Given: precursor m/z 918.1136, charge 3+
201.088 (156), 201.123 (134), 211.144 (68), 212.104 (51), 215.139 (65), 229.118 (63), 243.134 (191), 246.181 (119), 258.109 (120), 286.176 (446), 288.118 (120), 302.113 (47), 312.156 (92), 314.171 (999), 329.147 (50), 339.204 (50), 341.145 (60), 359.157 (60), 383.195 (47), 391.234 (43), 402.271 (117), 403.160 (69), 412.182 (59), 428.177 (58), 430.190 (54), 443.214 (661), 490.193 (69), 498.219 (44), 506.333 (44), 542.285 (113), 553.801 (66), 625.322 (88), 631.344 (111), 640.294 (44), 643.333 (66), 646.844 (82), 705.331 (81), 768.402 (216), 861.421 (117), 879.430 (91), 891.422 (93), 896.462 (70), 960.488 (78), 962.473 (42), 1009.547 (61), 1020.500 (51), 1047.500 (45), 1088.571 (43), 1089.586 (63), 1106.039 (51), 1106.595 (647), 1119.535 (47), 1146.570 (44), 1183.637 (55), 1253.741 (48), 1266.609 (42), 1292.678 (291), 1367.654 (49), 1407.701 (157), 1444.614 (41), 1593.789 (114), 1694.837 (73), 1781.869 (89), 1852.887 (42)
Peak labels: b(2) = 201.088 | int(VT) = 201.123 | int(PL) = 211.144 | int(IE-CO) = 215.139 | int(EV) = 229.118 | int(IE) = 243.134 | y(2) = 246.181 | int(ADA) = 258.109 | a(3) = 286.176 | int(TAD) = 288.118 | int(WD) = 302.113 | b(3) = 314.171 | int(ADAA) = 329.147 | int(PLQ) = 339.204 | int(TADA) = 359.157 | y(4) = 402.271 | int(TWD) = 403.160 | b(4) = 443.214 | int(STWD) = 490.193 | b(5) = 542.285 | y(10)(2+) = 553.801 | b(6)-H2O = 625.322 | y(6) = 631.344 | b(6) = 643.333 | y(11)(2+) = 646.844 | int(PLQHND) = 705.331 | y(7) = 768.402 | y(8)-NH3 = 879.430 | y(15)(2+) = 891.422 | y(8) = 896.462 | y(17)(2+) = 962.473 | y(9) = 1009.547 | y(10)-H2O = 1088.571 | y(10)-NH3 = 1089.586 | y(20)(2+) = 1106.039 | y(10) = 1106.595 | y(21)-H2O(2+) = 1146.570 | y(11) = 1292.678 | y(12) = 1407.701 | y(13) = 1593.789 | y(14) = 1694.837 | y(15) = 1781.869 | y(16) = 1852.887
Peptide call: [Acetyl]-SAIEVTADAASTWDWPLQHNDGVVK - very high, 99%
Modified residues: acetylation on the N-terminus | Precursor error: +1.8 ppm | Matched intensity: 85% | Species: Caenorhabditis elegans | Observed mass: 2751.319 Da

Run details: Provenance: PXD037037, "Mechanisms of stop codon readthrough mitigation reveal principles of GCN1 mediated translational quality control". Organisms in this study: Caenorhabditis elegans and Homo sapiens. enzyme=trypsin. The instrument in this experiment was Q Exactive HF; ions were fragmented by HCD.